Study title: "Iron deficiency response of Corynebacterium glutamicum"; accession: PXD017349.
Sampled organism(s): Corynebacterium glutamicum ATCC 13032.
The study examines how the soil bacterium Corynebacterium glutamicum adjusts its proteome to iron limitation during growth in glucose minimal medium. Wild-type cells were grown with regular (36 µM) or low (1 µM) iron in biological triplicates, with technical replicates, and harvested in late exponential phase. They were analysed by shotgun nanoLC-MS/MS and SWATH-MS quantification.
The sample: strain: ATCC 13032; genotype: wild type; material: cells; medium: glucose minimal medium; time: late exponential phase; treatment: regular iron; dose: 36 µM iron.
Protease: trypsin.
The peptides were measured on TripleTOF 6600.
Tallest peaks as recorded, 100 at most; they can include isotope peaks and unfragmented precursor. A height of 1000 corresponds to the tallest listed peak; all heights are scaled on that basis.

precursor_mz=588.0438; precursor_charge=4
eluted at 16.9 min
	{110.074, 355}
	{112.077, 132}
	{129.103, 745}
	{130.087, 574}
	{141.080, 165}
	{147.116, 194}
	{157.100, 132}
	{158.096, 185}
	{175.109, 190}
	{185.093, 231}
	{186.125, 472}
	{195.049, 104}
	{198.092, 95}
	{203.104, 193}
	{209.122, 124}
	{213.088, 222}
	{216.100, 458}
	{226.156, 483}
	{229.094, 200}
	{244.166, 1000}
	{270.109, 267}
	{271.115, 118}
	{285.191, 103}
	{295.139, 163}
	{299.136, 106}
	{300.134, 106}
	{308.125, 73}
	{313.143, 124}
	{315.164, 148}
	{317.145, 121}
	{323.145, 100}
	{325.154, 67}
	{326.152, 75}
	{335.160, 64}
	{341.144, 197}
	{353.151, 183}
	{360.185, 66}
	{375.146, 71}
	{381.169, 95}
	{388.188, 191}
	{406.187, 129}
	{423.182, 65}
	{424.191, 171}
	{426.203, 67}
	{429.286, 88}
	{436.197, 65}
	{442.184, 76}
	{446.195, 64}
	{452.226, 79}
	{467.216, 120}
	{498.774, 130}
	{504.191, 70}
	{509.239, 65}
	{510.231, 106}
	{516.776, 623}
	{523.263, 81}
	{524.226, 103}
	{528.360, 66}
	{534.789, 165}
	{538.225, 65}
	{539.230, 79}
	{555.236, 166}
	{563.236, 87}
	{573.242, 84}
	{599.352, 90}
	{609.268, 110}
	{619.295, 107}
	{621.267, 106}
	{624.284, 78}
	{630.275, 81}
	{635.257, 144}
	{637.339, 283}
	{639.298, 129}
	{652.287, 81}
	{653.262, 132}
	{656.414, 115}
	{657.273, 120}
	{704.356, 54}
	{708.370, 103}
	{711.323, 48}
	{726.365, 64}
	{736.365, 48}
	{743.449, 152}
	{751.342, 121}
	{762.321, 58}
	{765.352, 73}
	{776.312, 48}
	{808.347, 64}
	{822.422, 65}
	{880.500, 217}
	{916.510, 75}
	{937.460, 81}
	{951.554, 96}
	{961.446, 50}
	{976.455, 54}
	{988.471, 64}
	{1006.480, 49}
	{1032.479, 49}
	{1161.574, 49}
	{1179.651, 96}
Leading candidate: TTNAPDGATNNINNAHSGAVGKPK
Probability: 99%
Other possibilities: nothing close
Elemental formula: C96H157N33O36 | Monoisotopic mass: 2348.1469 Da | Intensity explained: 43% | Bond coverage: 13 of 23 | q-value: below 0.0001 | Source protein: Hypothetical membrane protein (Cgl1593, Q8NQ54) | Organism: Corynebacterium glutamicum | Order not shown by the fragments: P5-G7, A8-I12, G18-A19, G21-K22
Fragment assignments: y(1) at 147.116; y(2) at 244.166; y(4) at 429.286; y(5) at 528.360; y(7) at 656.414; y(8) at 743.449; y(9) at 880.500; y(10) at 951.554; y(12) at 1179.651; b(2) at 203.104; b(3) at 317.145; b(4) at 388.188; b(7) at 657.273; y(1)-H2O at 129.103; y(1)-NH3 at 130.087; y(2)-H2O at 226.156; b(2)-H2O at 185.093; b(3)-H2O at 299.136; b(5)-H2O at 467.216; a(2) at 175.109; SGA internal at 216.100; PDG internal at 270.109; NNA internal at 300.134; Imm-H at 110.074; PDG internal 13C at 271.115